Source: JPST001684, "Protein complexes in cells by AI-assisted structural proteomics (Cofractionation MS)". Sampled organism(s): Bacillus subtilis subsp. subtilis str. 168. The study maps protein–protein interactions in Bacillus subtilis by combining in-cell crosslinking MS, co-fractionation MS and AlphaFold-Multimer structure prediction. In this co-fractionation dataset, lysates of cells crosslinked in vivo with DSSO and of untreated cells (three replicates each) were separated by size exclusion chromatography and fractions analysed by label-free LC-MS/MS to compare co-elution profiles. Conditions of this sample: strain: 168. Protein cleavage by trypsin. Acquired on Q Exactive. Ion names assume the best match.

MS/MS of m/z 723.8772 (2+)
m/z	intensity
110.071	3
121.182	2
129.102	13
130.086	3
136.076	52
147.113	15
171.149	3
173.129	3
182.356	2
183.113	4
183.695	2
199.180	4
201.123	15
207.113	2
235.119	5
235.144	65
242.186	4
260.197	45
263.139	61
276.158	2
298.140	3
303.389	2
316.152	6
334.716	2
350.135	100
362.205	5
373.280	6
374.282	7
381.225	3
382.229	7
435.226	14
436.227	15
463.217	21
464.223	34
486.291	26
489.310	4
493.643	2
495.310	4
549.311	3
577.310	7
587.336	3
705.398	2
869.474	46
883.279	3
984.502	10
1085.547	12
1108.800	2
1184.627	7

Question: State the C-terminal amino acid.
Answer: The residue is lysine (K).

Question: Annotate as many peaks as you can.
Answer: y1 +K (147.113), y2 +E (276.158), y4 +PL (486.291), y5 +T (587.336), y8 +PAN (869.474), y9 +D (984.502), y10 +T (1085.547), y11 +V (1184.627), b2 +YV (263.139), b3 +V (362.205), y1-H2O (129.102), y1-NH3 (130.086), a2 (235.144), int. VT-CO (173.129), int. VT-H2O (183.113), int. VT (201.123), int. VTD-H2O (298.140), int. VTD (316.152), Imm-Y (136.076)

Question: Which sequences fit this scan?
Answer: YVVTDPANTPLEK
Estimated confidence: very strong

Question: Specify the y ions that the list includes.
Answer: y1, y2, y4, y5, y8, y9, y10 and y11.

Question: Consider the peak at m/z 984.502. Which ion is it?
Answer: Assignment for m/z 984.502: y9, i.e. the last 9 residues (DPANTPLEK), charge 1+.

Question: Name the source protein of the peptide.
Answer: DNA-directed RNA polymerase subunit beta' (rpoC, P37871), residues 134 to 146.

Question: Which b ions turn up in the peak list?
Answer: b2 and b3.